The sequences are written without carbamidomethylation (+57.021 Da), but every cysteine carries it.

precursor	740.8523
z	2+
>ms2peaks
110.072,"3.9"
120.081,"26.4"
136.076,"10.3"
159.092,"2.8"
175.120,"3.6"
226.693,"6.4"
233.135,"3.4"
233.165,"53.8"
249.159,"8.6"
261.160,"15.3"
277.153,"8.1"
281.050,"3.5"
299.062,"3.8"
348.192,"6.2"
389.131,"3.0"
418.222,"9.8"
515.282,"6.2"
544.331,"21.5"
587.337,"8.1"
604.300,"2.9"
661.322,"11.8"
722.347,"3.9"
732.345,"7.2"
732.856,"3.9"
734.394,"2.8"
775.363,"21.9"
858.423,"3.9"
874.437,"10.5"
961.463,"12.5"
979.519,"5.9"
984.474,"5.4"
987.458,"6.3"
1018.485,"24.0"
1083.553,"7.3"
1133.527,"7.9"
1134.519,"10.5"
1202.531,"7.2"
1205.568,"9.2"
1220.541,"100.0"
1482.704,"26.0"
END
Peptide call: FISDGSVNGWGWR [99%]
Mods: none
Intensity explained: 64%
Backbone bonds with an ion: 10 of 12
Protein's organism: Homo sapiens
Observed mass: 1479.690 Da
Residues whose order the peaks leave open: F1-I2, G11-W12
Ions assigned:
immonium F	120.08
immonium W	159.09
y1	175.12
a2	233.17
b2	261.16
b3	348.19
y3	418.22
y4	604.30
y5	661.32
parent-NH3++	732.35
y6	775.36
y7	874.44
y8	961.46
y9	1018.49
y11-H2O	1202.53
y11	1220.54

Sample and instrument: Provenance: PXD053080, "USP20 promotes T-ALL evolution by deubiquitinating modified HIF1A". Species sampled: Homo sapiens. Recorded for this sample: material: cell lysate immunoprecipitate; genotype: USP20-Flag overexpression; treatment: anti-Flag (USP20-Flag) pull-down. The protein sample was treated with trypsin for digestion. Acquisition instrument: Orbitrap Exploris 480. Fragment peaks have been charge-reduced to 1+ wherever their charge could be determined.